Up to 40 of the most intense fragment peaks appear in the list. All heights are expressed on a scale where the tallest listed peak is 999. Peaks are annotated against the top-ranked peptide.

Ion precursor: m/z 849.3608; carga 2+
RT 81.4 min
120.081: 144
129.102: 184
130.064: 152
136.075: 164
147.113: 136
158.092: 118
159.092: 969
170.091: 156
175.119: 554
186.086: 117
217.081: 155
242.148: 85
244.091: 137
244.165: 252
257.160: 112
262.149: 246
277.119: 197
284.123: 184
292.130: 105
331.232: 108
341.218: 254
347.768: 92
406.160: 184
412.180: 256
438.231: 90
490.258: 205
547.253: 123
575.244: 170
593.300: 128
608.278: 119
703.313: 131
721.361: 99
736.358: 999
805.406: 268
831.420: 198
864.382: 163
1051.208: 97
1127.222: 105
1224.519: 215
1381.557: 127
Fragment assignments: [(158.092, "y1-NH3"), (159.092, "immonium W"), (175.119, "y1"), (217.081, "b2"), (244.091, "int. GEG"), (262.149, "y2"), (490.258, "y4"), (864.382, "y8"), (1224.519, "y12")]
Proposed sequence: SEWASSGEGMADVESR (0.90)
Mods: none
Monoisotopic mass: 1696.6999 Da
Mass error: +4.2 ppm
Bonds covered: 6 of 15
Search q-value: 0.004
Observed mass: 1696.707 Da
Order taken from the database: S1-E2, W3-A4, S5-E8, G9-D12, V13-E14

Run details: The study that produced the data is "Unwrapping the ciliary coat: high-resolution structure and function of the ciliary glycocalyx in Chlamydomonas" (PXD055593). The specimen is from Chlamydomonas reinhardtii. Experimental condition: strain: M32; genotype: wild type; material: isolated cilia. Enzyme: trypsin. For these measurements the instrument was Q Exactive HF and fragmentation was done by HCD.